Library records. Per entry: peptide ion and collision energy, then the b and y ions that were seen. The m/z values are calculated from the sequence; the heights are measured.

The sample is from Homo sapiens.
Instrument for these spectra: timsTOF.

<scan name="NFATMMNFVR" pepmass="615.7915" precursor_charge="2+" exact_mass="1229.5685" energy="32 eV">
<x>262.1186 274.1874 333.1557 421.2558 434.2034 535.2987 565.2439 666.3392 696.2844 797.3797 898.4274 969.4645 1116.5328</x>
<rel>6 20 15 5 10 48 6 70 12 29 44 100 7</rel>
<ann>"b2" "y2" "b3" "y3" "b4" "y4" "b5" "y5" "b6" "y6" "y7" "y8" "y9"</ann>
</scan>

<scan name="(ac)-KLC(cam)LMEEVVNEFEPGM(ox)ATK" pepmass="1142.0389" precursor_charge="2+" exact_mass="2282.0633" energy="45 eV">
<x>688.3521 749.3498 1025.4608 1144.5741 1466.6832 1534.7280</x>
<rel>40 24 49 100 32 39</rel>
<ann>"b5" "y7" "y9" "b9" "y13" "b12"</ann>
</scan>

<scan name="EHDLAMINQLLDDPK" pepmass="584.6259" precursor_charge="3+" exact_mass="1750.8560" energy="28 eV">
<x>244.1656 359.1925 382.1357 474.2195 526.7451 566.2569 587.3035 593.8105 697.2974 700.3876 810.3815 828.4462 924.4244 942.4891 1052.4829</x>
<rel>51 41 66 48 76 32 74 100 87 48 16 34 25 34 22</rel>
<ann>"y2" "y3" "b3" "y4" "b9^2" "b5" "y5" "y10^2" "b6" "y6" "b7" "y7" "b8" "y8" "b9"</ann>
</scan>